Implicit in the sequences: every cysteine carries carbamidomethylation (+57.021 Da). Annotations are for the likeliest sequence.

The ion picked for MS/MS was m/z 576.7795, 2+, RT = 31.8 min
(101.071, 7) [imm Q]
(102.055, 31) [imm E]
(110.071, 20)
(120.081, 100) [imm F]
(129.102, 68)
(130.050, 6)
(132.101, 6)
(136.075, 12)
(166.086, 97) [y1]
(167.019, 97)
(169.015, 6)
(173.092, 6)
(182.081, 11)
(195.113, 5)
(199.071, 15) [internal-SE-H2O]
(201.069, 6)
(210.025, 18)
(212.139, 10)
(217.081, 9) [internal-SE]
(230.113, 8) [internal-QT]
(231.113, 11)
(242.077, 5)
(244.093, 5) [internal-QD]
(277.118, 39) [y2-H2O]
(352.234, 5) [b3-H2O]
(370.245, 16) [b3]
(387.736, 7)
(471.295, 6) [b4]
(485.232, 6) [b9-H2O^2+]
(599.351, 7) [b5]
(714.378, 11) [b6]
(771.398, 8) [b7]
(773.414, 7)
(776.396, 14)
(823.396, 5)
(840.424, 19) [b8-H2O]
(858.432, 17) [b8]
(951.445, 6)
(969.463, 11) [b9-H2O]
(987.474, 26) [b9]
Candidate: KLQTQDGSEF
Assignment confidence: near certain
Alternative assignments: none close
Formula: C49H77N13O19 | Precursor mass error: -1.2 ppm | Explained intensity: 58% | Source protein: Spectrin beta chain, non-erythrocytic 4 (SPTBN4, Q9H254) | Location: 2496-2505

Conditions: Taxon: Homo sapiens. Recorded for this sample: material: prefrontal cortex, sarkosyl-insoluble filament extract; clinical group: FTLD-TDP type C; extract: sarkosyl-insoluble, chymotrypsin digest; fraction: 1. Protein digestion was performed with chymotrypsin. Data were collected with HCD fragmentation on Q Exactive Plus.